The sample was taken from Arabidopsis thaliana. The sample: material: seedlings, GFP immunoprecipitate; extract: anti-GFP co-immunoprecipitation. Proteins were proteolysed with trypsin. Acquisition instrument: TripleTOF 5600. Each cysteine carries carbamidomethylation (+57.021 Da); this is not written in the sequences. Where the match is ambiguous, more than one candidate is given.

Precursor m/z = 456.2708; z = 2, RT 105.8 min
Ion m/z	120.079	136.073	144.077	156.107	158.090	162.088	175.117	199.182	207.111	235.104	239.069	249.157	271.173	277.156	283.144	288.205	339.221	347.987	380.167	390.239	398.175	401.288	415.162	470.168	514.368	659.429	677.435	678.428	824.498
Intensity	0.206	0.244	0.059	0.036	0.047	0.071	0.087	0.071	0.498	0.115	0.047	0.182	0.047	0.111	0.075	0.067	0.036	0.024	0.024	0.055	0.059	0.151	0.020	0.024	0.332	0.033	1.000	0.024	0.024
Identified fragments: y1 (175.117); y2 (288.205); y3 (401.288); y4 (514.368); y5 (677.435); y5^2 (339.221); y6 (824.498); b2 (235.104); b3 (398.175); y1-NH3 (158.090); y2-NH3 (271.173); b3-H2O (380.167); a2 (207.111); int(YL-CO) (249.157); int(YL) (277.156); int(YLL) (390.239); imm. F (120.079)
Proposed sequence: SFYLLLR, probability 99%
PTMs: none | Theoretical neutral mass: 910.5276 Da | Matched intensity: 81% | Bond coverage: 6 of 6 | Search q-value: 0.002 | Observed mass: 910.527 Da | Stretches of unproven order: none